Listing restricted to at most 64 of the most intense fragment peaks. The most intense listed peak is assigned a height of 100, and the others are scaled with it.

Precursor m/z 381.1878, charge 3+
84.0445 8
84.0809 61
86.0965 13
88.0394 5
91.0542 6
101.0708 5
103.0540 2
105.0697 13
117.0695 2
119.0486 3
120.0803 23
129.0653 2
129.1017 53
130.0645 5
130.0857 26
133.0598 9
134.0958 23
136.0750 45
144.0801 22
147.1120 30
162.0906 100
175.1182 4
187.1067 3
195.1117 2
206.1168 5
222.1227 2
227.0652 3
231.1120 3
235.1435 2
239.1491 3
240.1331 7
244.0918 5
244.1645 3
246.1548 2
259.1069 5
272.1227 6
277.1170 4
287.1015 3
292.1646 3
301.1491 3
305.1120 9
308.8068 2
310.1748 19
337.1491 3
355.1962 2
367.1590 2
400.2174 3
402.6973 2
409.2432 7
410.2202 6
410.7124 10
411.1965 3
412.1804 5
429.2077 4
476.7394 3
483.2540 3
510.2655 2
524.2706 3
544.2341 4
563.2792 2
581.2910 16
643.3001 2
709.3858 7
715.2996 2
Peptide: (+42.01)-FDQKGDVYK (confidence 0.85)
Modified residues: acetylation on the N-terminus | Elemental formula: C52H76N12O17 | Error: -3.1 ppm | Explained intensity: 74% | Bonds covered: 8 of 8 | Organism: Mus musculus | Neutral mass: 1140.542 Da | Order not shown by the fragments: none
Peak labels: 147.1120 [y1], 310.1748 [y2], 409.2432 [y3], 524.2706 [y4], 581.2910 [y5], 709.3858 [y6], 355.1962 [y6^2], 476.7394 [y8^2], 305.1120 [b2], 367.1590 [b6^2], 129.1017 [y1-H2O], 130.0857 [y1-NH3], 292.1646 [y2-H2O], 563.2792 [y5-H2O], 410.2202 [y7-H2O^2], 410.7124 [y7-NH3^2], 287.1015 [b2-H2O], 544.2341 [b4-NH3], 715.2996 [b6-H2O], 162.0906 [a1], 277.1170 [a2], 244.0918 [int DQ], 272.1227 [int GDV], 301.1491 [int KGD], 400.2174 [int KGDV], 429.2077 [int DQKG], 84.0445 [Imm-Q-NH3], 84.0809 [Imm-K-NH3], 88.0394 [Imm-D], 101.0708 [Imm-Q], 120.0803 [Imm-F], 136.0750 [Imm-Y]

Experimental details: The sample was obtained from Mus musculus. Experimental condition: treatment: anti-DBT antibody pull-down. Digestion enzyme: trypsin. Fragmentation was carried out by HCD, with Q Exactive as the instrument.